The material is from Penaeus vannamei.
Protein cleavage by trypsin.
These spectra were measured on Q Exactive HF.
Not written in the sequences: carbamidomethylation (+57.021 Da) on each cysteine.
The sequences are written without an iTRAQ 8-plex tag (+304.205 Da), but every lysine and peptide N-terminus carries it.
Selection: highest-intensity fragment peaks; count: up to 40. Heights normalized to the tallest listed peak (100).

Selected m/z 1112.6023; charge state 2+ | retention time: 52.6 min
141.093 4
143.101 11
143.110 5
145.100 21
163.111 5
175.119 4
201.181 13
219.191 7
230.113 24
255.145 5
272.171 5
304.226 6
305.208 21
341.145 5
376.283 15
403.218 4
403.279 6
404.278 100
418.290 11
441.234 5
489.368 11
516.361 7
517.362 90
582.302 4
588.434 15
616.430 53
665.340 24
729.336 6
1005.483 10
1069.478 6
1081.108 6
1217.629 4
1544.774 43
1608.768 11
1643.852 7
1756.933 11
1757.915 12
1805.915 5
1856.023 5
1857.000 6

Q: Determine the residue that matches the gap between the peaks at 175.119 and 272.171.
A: Taking the difference yields 97.052, in agreement with proline (P), residue mass 97.053.

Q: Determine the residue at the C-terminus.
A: That is arginine (R).

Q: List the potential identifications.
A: VLVPTEIVPQDM(+15.99)YFPR (99%)

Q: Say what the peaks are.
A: 175.119 = y(1) | 255.145 = y(2)-NH3 | 272.171 = y(2) | 341.145 = int PQD | 376.283 = a(1) | 404.278 = b(1) | 441.234 = int PTEI | 489.368 = a(2) | 517.362 = b(2) | 582.302 = y(4) | 588.434 = a(3) | 616.430 = b(3) | 665.340 = y(5)-CH4SO | 729.336 = y(5) | 1069.478 = y(8) | 1217.629 = y(10)-CH4SO | 1544.774 = y(13)-CH4SO | 1608.768 = y(13)

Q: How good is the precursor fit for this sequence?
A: We calculate m/z 1112.6031, so the error is -0.7 ppm.

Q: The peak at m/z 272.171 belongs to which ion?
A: Peak m/z 272.171 -> y(2): the last 2 residues (PR), charge 1+.

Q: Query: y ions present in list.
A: y1, y2, y4, y5, y8 and y13.